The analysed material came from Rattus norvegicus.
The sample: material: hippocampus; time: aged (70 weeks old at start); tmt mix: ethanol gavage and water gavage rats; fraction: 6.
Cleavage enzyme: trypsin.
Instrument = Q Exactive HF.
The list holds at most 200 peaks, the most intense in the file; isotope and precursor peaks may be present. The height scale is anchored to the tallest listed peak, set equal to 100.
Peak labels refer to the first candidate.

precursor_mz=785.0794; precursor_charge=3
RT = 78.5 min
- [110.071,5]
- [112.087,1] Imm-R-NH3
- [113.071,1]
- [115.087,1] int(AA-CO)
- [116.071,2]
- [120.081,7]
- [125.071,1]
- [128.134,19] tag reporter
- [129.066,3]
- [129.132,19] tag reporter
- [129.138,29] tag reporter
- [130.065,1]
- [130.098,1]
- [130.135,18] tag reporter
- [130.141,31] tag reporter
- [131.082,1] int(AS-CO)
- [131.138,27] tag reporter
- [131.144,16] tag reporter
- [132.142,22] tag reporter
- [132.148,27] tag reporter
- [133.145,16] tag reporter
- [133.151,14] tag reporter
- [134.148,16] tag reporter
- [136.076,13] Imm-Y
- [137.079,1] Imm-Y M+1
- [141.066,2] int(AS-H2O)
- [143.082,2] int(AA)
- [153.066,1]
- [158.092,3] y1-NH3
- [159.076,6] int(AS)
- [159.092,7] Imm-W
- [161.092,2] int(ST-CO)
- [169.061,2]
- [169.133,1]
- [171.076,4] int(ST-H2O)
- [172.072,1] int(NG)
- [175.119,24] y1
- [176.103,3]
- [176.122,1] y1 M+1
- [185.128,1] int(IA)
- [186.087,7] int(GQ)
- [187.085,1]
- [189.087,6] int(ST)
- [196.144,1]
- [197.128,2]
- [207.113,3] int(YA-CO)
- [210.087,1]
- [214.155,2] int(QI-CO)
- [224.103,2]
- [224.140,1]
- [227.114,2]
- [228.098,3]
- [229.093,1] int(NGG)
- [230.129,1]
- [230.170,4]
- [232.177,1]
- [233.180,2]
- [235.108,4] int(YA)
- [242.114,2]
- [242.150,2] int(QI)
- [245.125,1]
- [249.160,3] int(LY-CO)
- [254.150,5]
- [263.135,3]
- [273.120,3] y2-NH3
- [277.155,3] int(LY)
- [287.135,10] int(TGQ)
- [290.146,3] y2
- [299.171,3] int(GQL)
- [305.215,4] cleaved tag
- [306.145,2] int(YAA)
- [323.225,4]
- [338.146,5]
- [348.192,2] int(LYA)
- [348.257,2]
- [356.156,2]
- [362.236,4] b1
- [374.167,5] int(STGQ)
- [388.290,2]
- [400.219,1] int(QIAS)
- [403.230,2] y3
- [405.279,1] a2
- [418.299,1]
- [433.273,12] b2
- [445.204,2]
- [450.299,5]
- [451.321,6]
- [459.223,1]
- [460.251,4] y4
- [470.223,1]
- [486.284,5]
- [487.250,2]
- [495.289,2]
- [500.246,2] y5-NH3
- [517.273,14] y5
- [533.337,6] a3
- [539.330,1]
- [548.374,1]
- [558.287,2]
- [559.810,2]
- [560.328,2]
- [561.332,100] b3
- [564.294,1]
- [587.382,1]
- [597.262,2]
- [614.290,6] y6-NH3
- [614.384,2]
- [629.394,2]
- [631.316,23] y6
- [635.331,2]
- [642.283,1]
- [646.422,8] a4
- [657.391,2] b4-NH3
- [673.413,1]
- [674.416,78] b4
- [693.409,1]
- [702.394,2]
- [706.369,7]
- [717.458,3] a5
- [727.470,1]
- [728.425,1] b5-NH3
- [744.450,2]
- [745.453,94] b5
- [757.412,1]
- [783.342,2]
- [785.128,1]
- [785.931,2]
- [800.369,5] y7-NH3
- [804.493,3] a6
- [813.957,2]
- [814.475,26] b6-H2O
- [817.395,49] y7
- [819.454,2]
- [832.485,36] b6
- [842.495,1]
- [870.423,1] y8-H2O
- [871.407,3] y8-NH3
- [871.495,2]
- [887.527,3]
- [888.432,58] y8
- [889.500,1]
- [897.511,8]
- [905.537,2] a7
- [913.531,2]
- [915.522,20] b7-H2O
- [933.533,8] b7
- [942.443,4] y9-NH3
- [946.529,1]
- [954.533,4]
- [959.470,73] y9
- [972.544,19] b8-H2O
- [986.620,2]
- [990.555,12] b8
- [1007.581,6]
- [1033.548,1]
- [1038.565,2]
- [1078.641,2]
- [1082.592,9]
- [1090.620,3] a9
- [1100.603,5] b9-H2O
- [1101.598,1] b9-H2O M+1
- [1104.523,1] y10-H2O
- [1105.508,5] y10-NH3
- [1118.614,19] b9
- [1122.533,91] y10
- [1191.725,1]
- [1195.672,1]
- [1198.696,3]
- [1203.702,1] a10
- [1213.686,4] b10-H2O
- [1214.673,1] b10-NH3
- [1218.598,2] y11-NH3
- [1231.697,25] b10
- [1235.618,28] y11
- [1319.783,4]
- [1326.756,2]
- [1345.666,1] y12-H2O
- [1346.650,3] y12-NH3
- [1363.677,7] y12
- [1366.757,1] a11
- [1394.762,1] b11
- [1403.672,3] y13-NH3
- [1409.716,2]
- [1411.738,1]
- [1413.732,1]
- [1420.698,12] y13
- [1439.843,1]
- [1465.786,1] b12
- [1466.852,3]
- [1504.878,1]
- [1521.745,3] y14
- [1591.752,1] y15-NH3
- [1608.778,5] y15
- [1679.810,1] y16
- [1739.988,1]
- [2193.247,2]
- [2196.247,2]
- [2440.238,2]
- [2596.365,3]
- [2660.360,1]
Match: [+304.2071]-GAQIASTGQLYAAWNGGLDR 0.99
Elemental formula: C97[13C]7H162N28[15N]2O32 | Intensity explained: 86% | Cleavages seen: 19 of 19 | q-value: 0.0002 | From protein: Brevican core protein (Bcan, P55068) | Protein positions: 280-299 | Measured neutral mass: 2352.216 Da